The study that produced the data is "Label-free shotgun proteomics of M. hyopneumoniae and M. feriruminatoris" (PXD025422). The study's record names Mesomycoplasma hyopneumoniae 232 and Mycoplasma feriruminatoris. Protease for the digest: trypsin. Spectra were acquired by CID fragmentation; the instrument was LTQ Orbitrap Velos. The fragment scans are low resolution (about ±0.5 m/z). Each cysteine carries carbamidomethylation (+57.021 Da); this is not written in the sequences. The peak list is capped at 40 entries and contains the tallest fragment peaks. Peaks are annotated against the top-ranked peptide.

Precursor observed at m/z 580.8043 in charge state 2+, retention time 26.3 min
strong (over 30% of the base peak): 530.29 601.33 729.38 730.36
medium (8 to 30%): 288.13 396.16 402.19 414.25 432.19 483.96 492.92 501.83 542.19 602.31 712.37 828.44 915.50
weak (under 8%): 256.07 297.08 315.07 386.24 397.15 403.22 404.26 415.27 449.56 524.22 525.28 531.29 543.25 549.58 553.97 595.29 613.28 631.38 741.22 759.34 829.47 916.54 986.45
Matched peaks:
- y2, 288.13
- b4-H2O, 315.07
- y3, 402.19
- y3 13C, 403.22
- a5, 404.26
- b5-H2O, 414.25
- b5-H2O 13C, 415.27
- b5, 432.19
- y9-H2O 2+, 492.92
- y9 2+, 501.83
- y4, 530.29
- y4 13C, 531.29
- b6-H2O, 542.19
- y5, 601.33
- y5 13C, 602.31
- b7-H2O, 613.28
- b7, 631.38
- y6-NH3, 712.37
- y6, 729.38
- y6 13C, 730.36
- b8, 759.34
- y7, 828.44
- y7 13C, 829.47
- y8, 915.50
- y8 13C, 916.54
- b10, 986.45
Best hit: TGSSVQAQNIR (near certain)
Modifications: none | Formula: C46H81N17O18 | Error: -0.4 ppm | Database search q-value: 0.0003 | Precursor neutral mass: 1159.594 Da | Order not fixed by the main ion series: T1-G2